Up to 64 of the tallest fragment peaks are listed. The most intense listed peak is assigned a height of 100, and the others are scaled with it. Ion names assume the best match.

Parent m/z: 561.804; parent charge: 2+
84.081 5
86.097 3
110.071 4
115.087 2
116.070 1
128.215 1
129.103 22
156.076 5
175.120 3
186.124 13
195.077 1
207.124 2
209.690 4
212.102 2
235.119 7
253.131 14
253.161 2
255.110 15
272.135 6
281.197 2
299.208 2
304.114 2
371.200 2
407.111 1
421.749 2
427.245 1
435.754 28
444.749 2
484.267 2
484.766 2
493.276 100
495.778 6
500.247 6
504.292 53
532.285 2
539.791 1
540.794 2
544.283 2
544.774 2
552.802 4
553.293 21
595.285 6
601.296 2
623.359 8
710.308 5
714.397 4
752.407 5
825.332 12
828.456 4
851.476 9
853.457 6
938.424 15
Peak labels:
* 156.076 = y1
* 253.131 = y2
* 623.359 = y5
* 752.407 = y6
* 851.476 = y7
* 504.292 = y8++
* 272.135 = b2
* 371.200 = b3
* 500.247 = b4
* 601.296 = b5
* 484.267 = b8++
* 235.119 = y2-H2O
* 495.778 = y8-NH3++
* 255.110 = b2-NH3
* 853.457 = b7-NH3
* 552.802 = precursor-H2O++
* 553.293 = precursor-NH3++
* 86.097 = imm L/I
* 110.071 = imm H
* 484.766 = b8++ 13C
Best hit: DRVETLRPH - very high
Modified residues: none
Chemical formula: C47H79N17O15
Theoretical neutral mass: 1121.5942 Da
Share of listed intensity explained: 41%
Protein match: Serine/threonine-protein kinase MARK2 (MARK2, Q7KZI7)
Residues: 663-671
Stretches of unproven order: L6-R7

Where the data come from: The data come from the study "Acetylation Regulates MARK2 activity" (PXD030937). This one is from Homo sapiens. Experimental condition: strain: 293A; material: immunopurified MARK2 gel band from transfected cells; genotype: MARK2-K82R (kinase inactive) overexpression. The digestion used trypsin. Data were collected with HCD fragmentation on Q Exactive HF.